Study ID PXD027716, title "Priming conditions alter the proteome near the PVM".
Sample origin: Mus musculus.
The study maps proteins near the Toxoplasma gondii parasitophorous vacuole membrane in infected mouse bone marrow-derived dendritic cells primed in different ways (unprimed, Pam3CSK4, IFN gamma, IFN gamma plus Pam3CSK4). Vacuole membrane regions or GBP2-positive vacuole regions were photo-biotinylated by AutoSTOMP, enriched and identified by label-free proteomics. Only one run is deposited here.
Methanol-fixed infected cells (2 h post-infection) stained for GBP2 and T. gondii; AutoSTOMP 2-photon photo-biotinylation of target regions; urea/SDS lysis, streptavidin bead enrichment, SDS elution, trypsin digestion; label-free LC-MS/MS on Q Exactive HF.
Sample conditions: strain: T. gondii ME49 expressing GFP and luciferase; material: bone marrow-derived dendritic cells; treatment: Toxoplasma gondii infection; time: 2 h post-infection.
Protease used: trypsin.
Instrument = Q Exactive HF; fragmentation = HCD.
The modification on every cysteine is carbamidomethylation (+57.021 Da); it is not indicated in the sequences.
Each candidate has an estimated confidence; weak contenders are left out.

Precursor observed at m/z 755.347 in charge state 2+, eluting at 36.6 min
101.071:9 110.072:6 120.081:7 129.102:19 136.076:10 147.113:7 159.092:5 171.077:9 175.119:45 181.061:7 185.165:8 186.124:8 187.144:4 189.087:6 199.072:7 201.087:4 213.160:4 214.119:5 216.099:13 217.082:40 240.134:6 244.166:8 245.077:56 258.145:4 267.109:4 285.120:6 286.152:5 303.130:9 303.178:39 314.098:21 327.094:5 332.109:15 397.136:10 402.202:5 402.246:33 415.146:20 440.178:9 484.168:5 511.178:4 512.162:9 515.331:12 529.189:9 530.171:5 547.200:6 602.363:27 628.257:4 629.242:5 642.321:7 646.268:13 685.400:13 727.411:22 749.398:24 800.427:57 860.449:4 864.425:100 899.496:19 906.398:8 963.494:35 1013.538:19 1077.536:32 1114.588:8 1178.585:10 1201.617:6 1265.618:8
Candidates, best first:
1. DESTNVDM[+15.9949]SLVQR (confidence 99%)
Modified residues: oxidation on M8; Theoretical neutral mass: 1508.6777 Da; Bonds covered: 11 of 12; Stretches of unproven order: D1-E2
Peak labels: 101.071: imm Q; 171.077: internal ST-H2O; 175.119: y1+; 185.165: internal LV-CO; 186.124: internal NV-CO; 189.087: internal ST; 213.160: internal LV; 214.119: internal NV; 216.099: internal TN; 217.082: a2+; 245.077: b2+; 285.120: internal STN-H2O; 286.152: y2-NH3+; 303.130: internal STN; 303.178: y2+; 314.098: b3-H2O+; 332.109: b3+; 402.202: internal STNV; 402.246: y3+; 415.146: b4-H2O+; 515.331: y4+; 529.189: b5-H2O+; 530.171: b5-NH3+; 547.200: b5+; 602.363: y5+; 628.257: b6-H2O+; 629.242: b6-NH3+; 646.268: b6+; 685.400: y6-CH4SO+; 749.398: y6+; 800.427: y7-CH4SO+; 864.425: y7+; 899.496: y8-CH4SO+; 963.494: y8+; 1013.538: y9-CH4SO+; 1077.536: y9+; 1114.588: y10-CH4SO+; 1178.585: y10+; 1201.617: y11-CH4SO+; 1265.618: y11+